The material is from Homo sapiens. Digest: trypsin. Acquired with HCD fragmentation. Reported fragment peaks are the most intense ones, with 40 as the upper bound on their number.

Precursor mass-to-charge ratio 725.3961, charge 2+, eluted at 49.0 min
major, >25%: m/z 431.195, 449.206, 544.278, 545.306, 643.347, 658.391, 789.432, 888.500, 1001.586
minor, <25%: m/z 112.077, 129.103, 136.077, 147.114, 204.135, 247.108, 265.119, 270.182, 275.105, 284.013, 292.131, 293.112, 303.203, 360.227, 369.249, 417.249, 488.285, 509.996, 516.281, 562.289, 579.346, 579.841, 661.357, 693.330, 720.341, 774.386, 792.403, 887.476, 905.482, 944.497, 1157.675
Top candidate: EYK(ac)VVMLGAGGVGK
P(correct): 85%
Lower-ranked matches: (ac)-EYKVVMLGAGGVGK [15%]
Theoretical neutral mass: 1448.7697 Da | Error: +5.5 ppm | Order not fixed by the main ion series: E1-Y2, K3-V4
Peak assignments, assuming the first:
ion	m/z
y1-18	129.103
immonium Y	136.077
y1	147.114
y2	204.135
a2	265.119
int. K(ac)V	270.182
b2-18	275.105
b2	293.112
y3	303.203
y4	360.227
int. K(ac)VV	369.249
y5	417.249
y6	488.285
b4-18	544.278
y7	545.306
b4	562.289
y12^2+	579.346
b5-18	643.347
y8	658.391
b5	661.357
b6-18	774.386
y9	789.432
b6	792.403
b7-18	887.476
y10	888.500
b7	905.482
b8-18	944.497
y12	1157.675